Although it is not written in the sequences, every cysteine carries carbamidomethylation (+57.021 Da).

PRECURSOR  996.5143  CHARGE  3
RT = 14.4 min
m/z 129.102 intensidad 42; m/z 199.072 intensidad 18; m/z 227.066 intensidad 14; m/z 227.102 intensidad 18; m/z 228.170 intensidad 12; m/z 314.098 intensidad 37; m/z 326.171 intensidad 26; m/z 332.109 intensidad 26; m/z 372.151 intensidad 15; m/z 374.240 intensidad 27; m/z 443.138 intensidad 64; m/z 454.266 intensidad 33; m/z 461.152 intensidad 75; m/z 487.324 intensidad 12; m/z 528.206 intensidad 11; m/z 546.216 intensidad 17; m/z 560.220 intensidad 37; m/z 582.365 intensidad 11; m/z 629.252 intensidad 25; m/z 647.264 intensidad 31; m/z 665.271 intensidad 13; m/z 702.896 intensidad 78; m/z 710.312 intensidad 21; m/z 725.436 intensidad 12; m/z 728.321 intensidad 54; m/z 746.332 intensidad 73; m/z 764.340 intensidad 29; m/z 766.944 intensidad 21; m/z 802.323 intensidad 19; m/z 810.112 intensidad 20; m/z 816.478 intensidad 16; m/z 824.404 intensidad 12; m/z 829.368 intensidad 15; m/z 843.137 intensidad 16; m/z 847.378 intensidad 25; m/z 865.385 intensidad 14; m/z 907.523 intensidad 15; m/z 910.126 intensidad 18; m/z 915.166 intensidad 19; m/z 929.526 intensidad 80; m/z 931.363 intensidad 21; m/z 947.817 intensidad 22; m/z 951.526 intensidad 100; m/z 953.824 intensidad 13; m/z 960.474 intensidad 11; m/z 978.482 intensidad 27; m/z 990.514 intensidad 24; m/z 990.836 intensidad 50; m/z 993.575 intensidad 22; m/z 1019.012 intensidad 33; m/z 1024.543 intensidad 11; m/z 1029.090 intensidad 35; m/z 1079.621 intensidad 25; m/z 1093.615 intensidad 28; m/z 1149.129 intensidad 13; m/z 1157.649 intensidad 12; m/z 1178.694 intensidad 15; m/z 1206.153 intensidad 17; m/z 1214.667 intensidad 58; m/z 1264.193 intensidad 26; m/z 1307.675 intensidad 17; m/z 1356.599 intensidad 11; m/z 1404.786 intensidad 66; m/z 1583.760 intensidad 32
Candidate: (+42.01)-SDSEVNQEAKPEVKPEVKPETHINLK
Reliability: 99%
Other possibilities: none in contention
Chemical formula: C129H211N35O46; Monoisotopic mass: 2986.5247 Da; Cleavages seen: 18 of 25; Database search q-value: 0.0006; Observed mass: 2986.521 Da; Order not shown by the fragments: S1-D2, P11-E12, P15-E16, P19-E20, T21-H22, N24-K26
Annotated peaks:
129.102 y1-H2O+
227.066 b2-H2O+
227.102 internal PE
228.170 internal VK
314.098 b3-H2O+
326.171 internal PEV
332.109 b3+
372.151 internal NQE
374.240 y3+
443.138 b4-H2O+
454.266 internal KPEV
461.152 b4+
487.324 y4+
560.220 b5+
702.896 y12++
725.436 y6+
766.944 y13++
802.323 b7+
816.478 y14++
915.166 y24+++
929.526 y16++
931.363 b8+
951.526 y8+
990.514 p-H2O+++
990.836 p-NH3+++
993.575 y17++
1019.012 b18++
1029.090 y18++
1079.621 y9+
1093.615 y19++
1149.129 y20-NH3++
1157.649 y20++
1178.694 y10+
1206.153 y21-NH3++
1214.667 y21++
1264.193 y22++
1356.599 b12+
1404.786 y12+
1583.760 b14+

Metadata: The sample was obtained from Saccharomyces cerevisiae. Sample details: material: affinity-purified protein complexes from cell lysate; medium: YPD rich medium; time: grown to OD600 1.0; extract: anti-FLAG or IgG bead affinity purification, on-bead trypsin digest. Enzyme: trypsin. Fragmentation was carried out by HCD, with Q Exactive HF as the instrument.